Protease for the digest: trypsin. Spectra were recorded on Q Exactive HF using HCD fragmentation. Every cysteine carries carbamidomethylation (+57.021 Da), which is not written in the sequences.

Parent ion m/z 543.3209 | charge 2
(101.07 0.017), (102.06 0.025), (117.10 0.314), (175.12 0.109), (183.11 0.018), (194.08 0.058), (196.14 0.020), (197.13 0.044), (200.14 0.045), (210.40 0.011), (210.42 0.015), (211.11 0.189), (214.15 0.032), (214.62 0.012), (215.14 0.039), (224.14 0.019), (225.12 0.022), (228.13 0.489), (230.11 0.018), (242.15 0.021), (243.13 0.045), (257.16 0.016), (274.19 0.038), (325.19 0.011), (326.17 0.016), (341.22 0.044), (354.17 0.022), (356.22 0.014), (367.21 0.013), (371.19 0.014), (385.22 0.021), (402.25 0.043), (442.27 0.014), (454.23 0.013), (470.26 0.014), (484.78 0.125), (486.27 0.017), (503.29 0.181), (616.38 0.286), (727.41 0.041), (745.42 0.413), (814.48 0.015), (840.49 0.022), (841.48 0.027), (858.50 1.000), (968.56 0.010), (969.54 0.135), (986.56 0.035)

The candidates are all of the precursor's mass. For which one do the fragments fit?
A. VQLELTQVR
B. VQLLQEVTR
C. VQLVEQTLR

(A)

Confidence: high, 99%
Peak labels: 101.07 -> imm(Q), 102.06 -> imm(E), 175.12 -> y1, 197.13 -> internal LT-H2O, 200.14 -> a2, 211.11 -> b2-NH3, 214.15 -> internal QL-CO, 215.14 -> internal LT, 225.12 -> internal LE-H2O, 228.13 -> b2, 230.11 -> internal TQ, 242.15 -> internal QL, 243.13 -> internal LE, 257.16 -> y2-NH3, 274.19 -> y2, 341.22 -> b3, 356.22 -> internal LEL, 371.19 -> internal QLE, 385.22 -> y3-NH3, 402.25 -> y3, 442.27 -> a4, 470.26 -> b4, 484.78 -> y8-H2O^2+, 486.27 -> y4-NH3, 503.29 -> y4, 616.38 -> y5, 727.41 -> y6-H2O, 745.42 -> y6, 840.49 -> y7-H2O, 841.48 -> y7-NH3, 858.50 -> y7, 968.56 -> y8-H2O, 969.54 -> y8-NH3, 986.56 -> y8